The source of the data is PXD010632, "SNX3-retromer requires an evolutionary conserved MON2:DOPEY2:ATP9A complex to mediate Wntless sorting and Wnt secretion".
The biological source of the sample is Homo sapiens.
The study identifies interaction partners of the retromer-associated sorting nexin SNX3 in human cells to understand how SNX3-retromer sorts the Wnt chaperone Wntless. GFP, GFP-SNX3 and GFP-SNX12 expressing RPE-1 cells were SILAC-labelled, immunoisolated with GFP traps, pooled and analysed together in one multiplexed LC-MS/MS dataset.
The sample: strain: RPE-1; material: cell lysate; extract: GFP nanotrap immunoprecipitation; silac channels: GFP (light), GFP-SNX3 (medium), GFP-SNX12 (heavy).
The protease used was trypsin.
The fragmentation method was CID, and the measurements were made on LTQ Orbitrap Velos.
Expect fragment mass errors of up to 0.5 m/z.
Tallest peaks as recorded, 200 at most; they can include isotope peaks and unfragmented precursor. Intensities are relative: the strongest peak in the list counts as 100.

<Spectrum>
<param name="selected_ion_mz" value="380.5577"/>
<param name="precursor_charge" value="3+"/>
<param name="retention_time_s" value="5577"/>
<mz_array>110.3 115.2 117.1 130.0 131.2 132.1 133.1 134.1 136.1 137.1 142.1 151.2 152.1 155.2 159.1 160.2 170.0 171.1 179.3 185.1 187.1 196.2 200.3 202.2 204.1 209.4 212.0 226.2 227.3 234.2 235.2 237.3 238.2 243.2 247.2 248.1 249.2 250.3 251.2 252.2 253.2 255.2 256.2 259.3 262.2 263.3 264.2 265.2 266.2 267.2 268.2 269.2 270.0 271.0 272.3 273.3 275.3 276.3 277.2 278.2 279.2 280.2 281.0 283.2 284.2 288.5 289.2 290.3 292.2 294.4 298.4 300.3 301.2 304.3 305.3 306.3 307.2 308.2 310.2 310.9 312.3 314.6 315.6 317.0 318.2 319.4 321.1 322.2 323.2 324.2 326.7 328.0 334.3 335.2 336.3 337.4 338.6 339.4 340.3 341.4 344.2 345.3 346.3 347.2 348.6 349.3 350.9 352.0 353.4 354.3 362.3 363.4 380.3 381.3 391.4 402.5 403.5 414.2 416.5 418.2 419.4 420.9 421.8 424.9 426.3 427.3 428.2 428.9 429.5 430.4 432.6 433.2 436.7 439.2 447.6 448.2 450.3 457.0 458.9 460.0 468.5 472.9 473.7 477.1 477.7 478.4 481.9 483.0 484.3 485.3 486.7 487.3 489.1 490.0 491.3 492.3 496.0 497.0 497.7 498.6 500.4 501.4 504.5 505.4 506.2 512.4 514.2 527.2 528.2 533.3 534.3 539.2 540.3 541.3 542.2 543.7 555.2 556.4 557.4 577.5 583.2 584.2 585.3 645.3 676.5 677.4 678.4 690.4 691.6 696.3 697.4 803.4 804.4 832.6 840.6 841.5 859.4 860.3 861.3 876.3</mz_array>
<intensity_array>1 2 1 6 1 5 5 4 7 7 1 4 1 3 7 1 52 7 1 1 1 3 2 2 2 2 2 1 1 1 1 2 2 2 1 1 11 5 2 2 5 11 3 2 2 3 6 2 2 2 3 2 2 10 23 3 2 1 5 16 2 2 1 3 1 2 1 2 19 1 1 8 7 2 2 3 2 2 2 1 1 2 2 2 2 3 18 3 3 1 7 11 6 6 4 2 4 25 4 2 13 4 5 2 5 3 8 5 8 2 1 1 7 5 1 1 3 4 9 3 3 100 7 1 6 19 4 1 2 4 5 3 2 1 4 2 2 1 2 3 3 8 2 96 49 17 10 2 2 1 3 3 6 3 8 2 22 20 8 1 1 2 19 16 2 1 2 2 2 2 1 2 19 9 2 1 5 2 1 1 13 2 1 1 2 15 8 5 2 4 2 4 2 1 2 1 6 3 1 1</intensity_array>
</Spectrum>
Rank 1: WLYHLYIK(+4.03) (99%)
PTMs: a SILAC label on K8 | Formula: C59H78[2H]4N12O11 | Calculated monoisotopic mass: 1138.6477 Da | Precursor mass error: +3.1 ppm | Share of listed intensity explained: 31% | Bonds covered: 7 of 7 | Protein match: Protein VAC14 homolog (VAC14, Q08AM6) | Location: 424-431 | Precursor neutral mass: 1138.651 Da | Order not fixed by the main ion series: none
Annotation:
151.2: y1
264.2: y2
427.3: y3
540.3: y4
271.0: y4++
677.4: y5
339.4: y5++
420.9: y6++
477.1: y7++
300.3: b2
272.3: a2
136.1: imm(Y)
428.2: y3 isotope
541.3: y4 isotope
678.4: y5 isotope